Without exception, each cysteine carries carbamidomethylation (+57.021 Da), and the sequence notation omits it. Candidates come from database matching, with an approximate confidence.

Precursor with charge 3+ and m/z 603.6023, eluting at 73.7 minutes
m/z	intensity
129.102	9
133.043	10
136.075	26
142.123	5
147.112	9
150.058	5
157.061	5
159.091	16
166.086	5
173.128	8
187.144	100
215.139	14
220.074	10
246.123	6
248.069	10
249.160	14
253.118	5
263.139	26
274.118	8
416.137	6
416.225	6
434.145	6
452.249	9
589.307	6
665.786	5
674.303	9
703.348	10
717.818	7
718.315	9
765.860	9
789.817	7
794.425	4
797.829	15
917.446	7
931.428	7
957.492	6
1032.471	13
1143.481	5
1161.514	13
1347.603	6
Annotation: 147.112 y1, 452.249 y4, 589.307 y5, 703.348 y6, 917.446 y8, 1032.471 y9, 1161.514 y10, 1347.603 y11, 674.303 y11²⁺, 717.818 y12²⁺, 797.829 y13²⁺, 215.139 b2, 129.102 y1-H2O, 665.786 y11-NH3²⁺, 187.144 a2, 220.074 internal CS-CO, 246.123 internal SW-CO, 248.069 internal CS, 274.118 internal SW, 416.137 internal CSW-H2O, 434.145 internal CSW, 133.043 immonium C(cam), 159.091 immonium W, 718.315 y12²⁺ M+1
Possible peptides:
  TICSWEDDVNHSFAK | 0.99
Chemical formula: C78H113N21O27S | Calculated monoisotopic mass: 1807.7835 Da | Intensity explained: 69% | Bonds covered: 10 of 14 | Source protein: Anillin (ANLN, Q9NQW6) | Precursor neutral mass: 1807.785 Da

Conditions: This sample is of Homo sapiens origin. Sample details: strain: K562; treatment: none (nuclear proteome); extract: nuclear extract, FASP digest; method: label-free, SAX fractionation; fraction: SAX pH 4. Precursors were fragmented using HCD.